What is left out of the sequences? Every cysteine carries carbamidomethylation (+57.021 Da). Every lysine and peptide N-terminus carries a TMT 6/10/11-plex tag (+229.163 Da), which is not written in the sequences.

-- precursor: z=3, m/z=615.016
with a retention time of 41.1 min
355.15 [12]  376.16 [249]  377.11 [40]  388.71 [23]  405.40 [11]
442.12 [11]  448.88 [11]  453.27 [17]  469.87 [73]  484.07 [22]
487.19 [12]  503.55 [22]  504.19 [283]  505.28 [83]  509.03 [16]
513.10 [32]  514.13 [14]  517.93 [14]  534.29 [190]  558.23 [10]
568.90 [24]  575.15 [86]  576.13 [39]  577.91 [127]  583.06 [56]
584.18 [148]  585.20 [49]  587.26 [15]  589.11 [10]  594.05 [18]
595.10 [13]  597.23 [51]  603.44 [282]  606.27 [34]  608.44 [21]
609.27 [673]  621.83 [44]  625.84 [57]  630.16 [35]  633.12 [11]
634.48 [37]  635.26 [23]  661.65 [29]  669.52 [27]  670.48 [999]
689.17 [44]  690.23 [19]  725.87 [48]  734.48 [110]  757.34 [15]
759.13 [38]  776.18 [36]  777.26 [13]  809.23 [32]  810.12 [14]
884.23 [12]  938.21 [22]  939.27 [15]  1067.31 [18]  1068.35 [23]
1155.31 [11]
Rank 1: VLAAPQEESNAQK
Match confidence: confident, 99%
Calculated monoisotopic mass: 1842.0253 Da
Matched intensity: 77%
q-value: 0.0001
Protein: Lipid droplet-associated hydrolase (Ldah, Q8BVA5)
Location: 94-106
Taxon: Mus musculus
Matched peaks: {"b11^2": 670.48, "p-H2O^3": 609.27, "y2": 504.19, "y1": 376.16, "b8^2": 534.29, "b4": 584.18, "b9^2": 577.91, "b12^2": 734.48, "y3": 575.15, "y2 13C": 505.28, "b7^2": 469.87, "b10-H2O^2": 625.84, "b4 13C": 585.20, "y4": 689.17, "y1 13C": 377.11, "y3 13C": 576.13, "y5": 776.18, "y9^2": 630.16, "b6": 809.23, "b3": 513.10, "y5^2": 388.71, "b7": 938.21, "y4 13C": 690.23, "b7 13C": 939.27, "b6 13C": 810.12, "b3 13C": 514.13, "y5 13C": 777.26}

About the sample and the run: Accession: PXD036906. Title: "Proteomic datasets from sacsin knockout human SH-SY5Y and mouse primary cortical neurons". This one is from Mus musculus. The digestion used trypsin. Fragmentation | CID. The fragment scans are low resolution (about ±0.5 m/z).